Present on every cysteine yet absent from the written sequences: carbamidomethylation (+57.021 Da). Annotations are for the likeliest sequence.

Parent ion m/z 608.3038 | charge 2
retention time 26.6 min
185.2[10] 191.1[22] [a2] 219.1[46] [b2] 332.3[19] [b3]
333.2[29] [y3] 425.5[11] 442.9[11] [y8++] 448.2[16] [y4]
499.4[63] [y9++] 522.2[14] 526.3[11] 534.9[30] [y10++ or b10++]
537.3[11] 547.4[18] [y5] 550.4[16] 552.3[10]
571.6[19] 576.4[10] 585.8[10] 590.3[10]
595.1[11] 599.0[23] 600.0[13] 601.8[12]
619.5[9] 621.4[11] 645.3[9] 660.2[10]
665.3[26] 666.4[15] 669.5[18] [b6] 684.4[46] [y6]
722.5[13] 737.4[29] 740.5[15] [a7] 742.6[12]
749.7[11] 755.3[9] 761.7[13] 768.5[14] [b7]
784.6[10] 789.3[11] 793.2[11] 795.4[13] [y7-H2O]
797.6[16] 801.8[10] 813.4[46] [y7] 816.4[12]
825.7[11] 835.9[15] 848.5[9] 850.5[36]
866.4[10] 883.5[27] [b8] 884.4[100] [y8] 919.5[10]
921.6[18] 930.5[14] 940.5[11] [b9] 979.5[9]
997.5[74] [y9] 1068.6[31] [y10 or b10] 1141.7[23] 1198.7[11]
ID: FALAEHVDGKE
Confidence: 99%
Next best: none found
PTMs: none; Elemental formula: C54H82N14O18; Theoretical neutral mass: 1214.5932 Da; Explained intensity: 52%; Bonds covered: 8 of 10; Precursor neutral mass: 1214.593 Da; Order taken from the database: F1-A2, K10-E11

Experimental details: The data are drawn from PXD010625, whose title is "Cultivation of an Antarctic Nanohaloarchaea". Sample details: run type: fraction series; organism: Candidatus Nanohaloarchaeum antarcticus with Halorubrum lacusprofundi (enrichment co-culture); material: cells (whole cell protein extract); extract: SDS-PAGE gel slice, in-gel trypsin digest; fraction: gel slice below 52 kDa. The digestion used trypsin. The instrument was Orbitrap Fusion Lumos. Fragments were measured at unit resolution, so match them within 0.5 m/z.